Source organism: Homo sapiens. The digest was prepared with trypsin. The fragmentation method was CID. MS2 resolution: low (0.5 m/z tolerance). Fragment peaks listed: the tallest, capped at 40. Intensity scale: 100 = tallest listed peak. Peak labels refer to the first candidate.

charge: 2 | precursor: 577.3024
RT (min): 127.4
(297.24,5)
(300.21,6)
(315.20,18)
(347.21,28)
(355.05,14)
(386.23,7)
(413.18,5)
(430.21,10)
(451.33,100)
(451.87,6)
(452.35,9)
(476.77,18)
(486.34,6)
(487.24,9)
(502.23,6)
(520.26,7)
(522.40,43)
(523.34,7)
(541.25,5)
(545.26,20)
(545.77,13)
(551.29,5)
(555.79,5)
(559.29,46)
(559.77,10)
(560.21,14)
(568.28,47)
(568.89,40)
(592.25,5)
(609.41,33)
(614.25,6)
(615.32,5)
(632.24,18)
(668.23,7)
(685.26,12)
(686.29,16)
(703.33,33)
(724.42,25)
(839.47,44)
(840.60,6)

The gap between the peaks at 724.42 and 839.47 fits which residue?
A gap of 115.05 fits aspartate (D), residue mass 115.03.

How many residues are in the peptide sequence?
8 residues in total.

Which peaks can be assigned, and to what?
y1 +K[+304.2071] at 451.33 | y2 +A at 522.40 | y3 +S at 609.41 | y4 +D at 724.42 | y5 +D at 839.47 | y6(2+) +L at 476.77 | y7(2+) +S at 520.26 | b3 +NSL at 315.20 | b4 +D at 430.21 | b5 +D at 545.26 | b6 +S at 632.24 | b7 +A at 703.33 | b3-18 at 297.24 | b4-17 at 413.18 | b6-18 at 614.25 | b7-18 at 685.26 | b7-17 at 686.29 | precursor-18(2+) at 568.28 | y2 M+1 at 523.34 | y5 M+1 at 840.60

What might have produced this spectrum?
NSLDDSAK[+304.2071]
Confidence in the match: 99%

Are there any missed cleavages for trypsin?
The peptide contains none.

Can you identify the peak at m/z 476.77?
m/z 476.77 is y6(2+): the last 6 residues (LDDSAK), charge 2+.